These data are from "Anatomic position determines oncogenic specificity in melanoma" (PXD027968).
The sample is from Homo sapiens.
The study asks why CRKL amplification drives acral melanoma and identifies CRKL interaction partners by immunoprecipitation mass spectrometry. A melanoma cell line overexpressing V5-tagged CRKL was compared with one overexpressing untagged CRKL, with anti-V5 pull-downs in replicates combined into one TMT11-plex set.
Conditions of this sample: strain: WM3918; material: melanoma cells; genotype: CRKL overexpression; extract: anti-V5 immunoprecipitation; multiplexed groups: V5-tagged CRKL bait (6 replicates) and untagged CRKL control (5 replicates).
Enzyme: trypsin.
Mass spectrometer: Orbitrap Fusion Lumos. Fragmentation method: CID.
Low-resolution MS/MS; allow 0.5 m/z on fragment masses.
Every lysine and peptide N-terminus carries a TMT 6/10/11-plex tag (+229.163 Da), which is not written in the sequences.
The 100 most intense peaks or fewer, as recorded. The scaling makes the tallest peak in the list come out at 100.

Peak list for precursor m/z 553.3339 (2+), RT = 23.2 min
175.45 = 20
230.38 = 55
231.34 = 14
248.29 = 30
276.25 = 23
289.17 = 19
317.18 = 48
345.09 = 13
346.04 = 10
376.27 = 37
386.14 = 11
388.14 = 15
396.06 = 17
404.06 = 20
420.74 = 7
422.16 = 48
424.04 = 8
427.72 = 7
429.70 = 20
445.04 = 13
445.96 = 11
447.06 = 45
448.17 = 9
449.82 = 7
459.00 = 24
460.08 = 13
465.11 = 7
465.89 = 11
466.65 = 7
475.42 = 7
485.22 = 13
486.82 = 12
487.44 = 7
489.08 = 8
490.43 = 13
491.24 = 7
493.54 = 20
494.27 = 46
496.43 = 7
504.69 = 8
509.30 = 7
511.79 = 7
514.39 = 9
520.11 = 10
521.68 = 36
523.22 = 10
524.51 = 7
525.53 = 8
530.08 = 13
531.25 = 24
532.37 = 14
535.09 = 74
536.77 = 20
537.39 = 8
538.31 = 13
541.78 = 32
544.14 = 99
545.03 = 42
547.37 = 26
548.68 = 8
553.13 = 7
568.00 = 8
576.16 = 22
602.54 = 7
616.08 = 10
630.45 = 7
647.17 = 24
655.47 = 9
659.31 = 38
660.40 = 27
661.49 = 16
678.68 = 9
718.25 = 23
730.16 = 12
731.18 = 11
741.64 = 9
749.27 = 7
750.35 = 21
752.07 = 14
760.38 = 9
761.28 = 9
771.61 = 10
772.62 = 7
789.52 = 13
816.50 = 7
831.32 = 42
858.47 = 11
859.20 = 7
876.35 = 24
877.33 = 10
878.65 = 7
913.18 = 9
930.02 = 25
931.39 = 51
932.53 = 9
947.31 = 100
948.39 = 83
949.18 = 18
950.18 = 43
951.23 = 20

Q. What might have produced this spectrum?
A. SAAAEAK
Est. probability: 0.95
Also possible: n/a

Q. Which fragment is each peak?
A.
289.17,a1
317.18,b1
376.27,y1
388.14,b2
447.06,y2
448.17,y2+i
459.00,b3
530.08,b4
544.14,precursor-H2O(2+)
576.16,y3
647.17,y4
659.31,b5
718.25,y5
730.16,b6
789.52,y6

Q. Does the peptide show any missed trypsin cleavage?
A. Zero missed sites.

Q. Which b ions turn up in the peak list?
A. b1, b2, b3, b4, b5 and b6.